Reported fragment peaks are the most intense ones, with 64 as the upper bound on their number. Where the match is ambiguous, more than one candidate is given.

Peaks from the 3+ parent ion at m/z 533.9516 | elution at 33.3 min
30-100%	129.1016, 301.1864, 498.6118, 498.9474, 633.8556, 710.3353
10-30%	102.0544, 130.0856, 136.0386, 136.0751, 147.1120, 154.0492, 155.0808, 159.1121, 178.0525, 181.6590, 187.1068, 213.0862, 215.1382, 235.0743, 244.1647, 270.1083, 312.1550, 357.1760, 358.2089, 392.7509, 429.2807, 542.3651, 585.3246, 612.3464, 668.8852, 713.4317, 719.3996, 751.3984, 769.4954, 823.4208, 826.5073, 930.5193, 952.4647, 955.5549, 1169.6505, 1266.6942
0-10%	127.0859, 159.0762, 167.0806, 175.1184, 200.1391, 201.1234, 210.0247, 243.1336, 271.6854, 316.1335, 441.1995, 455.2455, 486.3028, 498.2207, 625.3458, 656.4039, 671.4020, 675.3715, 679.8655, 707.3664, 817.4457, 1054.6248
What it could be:
  VSM[Oxidation]PDVE[Carbamidomethyl]LNLKGPK, likely
Peak identities:
- 129.1016: y1-H2O
- 130.0856: y1-NH3
- 147.1120: y1
- 159.1121: a2
- 187.1068: b2
- 244.1647: y2
- 271.6854: y5 2+
- 301.1864: y3
- 312.1550: int PDV
- 316.1335: b3-H2O
- 429.2807: y4
- 498.2207: int PDVE[Carbamidomethyl]
- 542.3651: y5
- 585.3246: y10 2+
- 625.3458: y11-NH3 2+
- 633.8556: y11 2+
- 656.4039: y6
- 675.3715: y12-CH4SO 2+
- 707.3664: y12 2+
- 769.4954: y7
- 955.5549: y8
- 1054.6248: y9
- 1169.6505: y10
- 1266.6942: y11

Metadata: Organism(s): Mus musculus. The sample: material: keratinocytes; genotype: Cre-inducible TurboID-MAP3K1 transgenic. The peptides come from proteins digested with trypsin. Fragment spectra were generated by HCD and measured on Orbitrap Eclipse.